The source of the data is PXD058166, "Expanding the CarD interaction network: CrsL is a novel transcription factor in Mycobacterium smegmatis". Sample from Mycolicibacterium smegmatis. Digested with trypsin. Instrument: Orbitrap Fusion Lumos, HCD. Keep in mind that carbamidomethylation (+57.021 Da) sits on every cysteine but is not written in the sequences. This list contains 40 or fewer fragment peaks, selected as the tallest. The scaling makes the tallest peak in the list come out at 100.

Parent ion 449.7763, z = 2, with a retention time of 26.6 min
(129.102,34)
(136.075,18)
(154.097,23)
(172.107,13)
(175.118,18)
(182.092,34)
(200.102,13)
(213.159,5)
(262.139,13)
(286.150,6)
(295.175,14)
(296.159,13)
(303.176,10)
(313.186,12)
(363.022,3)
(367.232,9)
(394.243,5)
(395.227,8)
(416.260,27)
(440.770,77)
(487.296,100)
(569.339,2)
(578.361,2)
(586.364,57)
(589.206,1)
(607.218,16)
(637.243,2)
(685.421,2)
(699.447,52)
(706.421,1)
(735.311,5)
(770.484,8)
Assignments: y1 +R at 175.118, y2 +Q at 303.176, y3 +L at 416.260, y4 +A at 487.296, y5 +V at 586.364, y6 +L at 699.447, y7 +A at 770.484, b2 +QA at 200.102, b3 +L at 313.186, y2-NH3 at 286.150, y5-NH3 at 569.339, b2-H2O at 182.092, b3-H2O at 295.175, b3-NH3 at 296.159, b4-H2O at 394.243, b4-NH3 at 395.227, b6-H2O at 578.361, b7-H2O at 706.421, a2 at 172.107, p-H2O++ at 440.770, internal LV at 213.159
Candidates, best first:
1. QALVALQR: 0.99
Modified residues: none
Molecular formula: C39H71N13O11
Bond coverage: 7 of 7
Observed mass: 897.538 Da